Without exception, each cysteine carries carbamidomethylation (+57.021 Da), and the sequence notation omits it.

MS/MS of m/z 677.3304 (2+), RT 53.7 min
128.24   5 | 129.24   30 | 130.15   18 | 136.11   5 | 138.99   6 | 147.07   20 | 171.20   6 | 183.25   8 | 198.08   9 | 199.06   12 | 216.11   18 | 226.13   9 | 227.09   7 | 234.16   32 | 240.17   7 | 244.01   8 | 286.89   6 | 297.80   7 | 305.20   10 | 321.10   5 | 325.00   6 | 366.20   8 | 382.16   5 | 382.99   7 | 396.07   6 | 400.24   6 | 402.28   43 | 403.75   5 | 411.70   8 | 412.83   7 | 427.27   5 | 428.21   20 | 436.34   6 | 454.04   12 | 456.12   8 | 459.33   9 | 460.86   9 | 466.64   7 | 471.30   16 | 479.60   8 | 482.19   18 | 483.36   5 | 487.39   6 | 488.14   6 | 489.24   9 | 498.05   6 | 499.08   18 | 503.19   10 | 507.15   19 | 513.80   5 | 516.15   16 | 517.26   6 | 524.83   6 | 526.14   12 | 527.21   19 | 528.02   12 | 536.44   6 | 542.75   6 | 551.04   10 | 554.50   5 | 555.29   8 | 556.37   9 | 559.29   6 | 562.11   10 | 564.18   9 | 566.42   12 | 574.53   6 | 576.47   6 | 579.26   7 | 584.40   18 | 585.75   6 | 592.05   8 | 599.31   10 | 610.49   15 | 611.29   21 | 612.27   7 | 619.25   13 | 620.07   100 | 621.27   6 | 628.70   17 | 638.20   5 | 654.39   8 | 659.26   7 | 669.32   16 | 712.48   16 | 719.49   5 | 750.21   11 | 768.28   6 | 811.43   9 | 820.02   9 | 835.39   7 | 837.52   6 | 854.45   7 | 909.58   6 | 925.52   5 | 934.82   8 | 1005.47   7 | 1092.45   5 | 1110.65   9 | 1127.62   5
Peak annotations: 147.07 = y_1+ +K, 234.16 = y_2+ +S, 305.20 = y_3+ +A, 402.28 = y_4+ +P, 909.58 = y_8+, 1110.65 = y_10+ +SN, 244.01 = b_2+ +QD, 129.24 = y_1-H2O+, 471.30 = y_5-H3PO4+, 584.40 = y_6-H3PO4+, 712.48 = y_7-H3PO4+, 811.43 = y_8-H3PO4+, 925.52 = y_9-H3PO4+, 1005.47 = y_9-H2O+, 1127.62 = y_11-H3PO4+, 226.13 = b_2-H2O+, 427.27 = b_4-H2O+, 428.21 = b_4-NH3+, 526.14 = b_5-H2O+, 527.21 = b_5-NH3+, 654.39 = b_6-H2O+, 854.45 = b_8-H3PO4+, 216.11 = a_2+ or y_2-H2O+, 628.70 = prec-H3PO4++
Sequence: QDSNVKLS(ph)PASK
Confidence: confident, 99%
PTMs: phosphorylation on S8 | Elemental formula: C53H93N16O23P | Bonds covered: 6 of 11 | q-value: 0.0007 | Organism: Saccharomyces cerevisiae | Observed mass: 1352.646 Da | Order taken from the database: Q1-D2, S3-N4, V5-S8

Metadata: Sample organism: Saccharomyces cerevisiae. Proteolysis was carried out with trypsin. The instrument used was Orbitrap Fusion Lumos. Low-resolution MS/MS; allow 0.5 m/z on fragment masses.